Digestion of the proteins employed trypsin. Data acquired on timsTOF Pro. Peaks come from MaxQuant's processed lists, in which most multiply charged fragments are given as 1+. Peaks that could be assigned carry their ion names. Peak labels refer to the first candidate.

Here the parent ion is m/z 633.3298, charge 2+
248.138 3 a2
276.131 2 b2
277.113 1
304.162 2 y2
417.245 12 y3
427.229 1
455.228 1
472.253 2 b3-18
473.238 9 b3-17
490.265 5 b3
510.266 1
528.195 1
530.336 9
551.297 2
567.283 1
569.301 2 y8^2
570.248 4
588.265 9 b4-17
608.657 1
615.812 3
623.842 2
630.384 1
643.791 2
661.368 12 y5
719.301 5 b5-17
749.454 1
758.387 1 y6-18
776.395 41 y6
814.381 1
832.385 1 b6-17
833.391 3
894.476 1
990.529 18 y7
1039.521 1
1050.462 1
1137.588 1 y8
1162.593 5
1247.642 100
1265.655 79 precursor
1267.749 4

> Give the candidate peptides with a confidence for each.
QFK(hib)DMLLER
Certainty: 90%

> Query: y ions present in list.
y2, y3, y5, y6, y7 and y8.

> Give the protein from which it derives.
Transcription elongation regulator 1 (Tcerg1, Q8CGF7), residues 667 to 675.

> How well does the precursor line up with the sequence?
From the calculated m/z, 633.3316, an error of -2.8 ppm follows.

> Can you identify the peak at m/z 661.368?
The peak at m/z 661.368 comes from y5, that is, the last 5 residues (MLLER), charge 1+.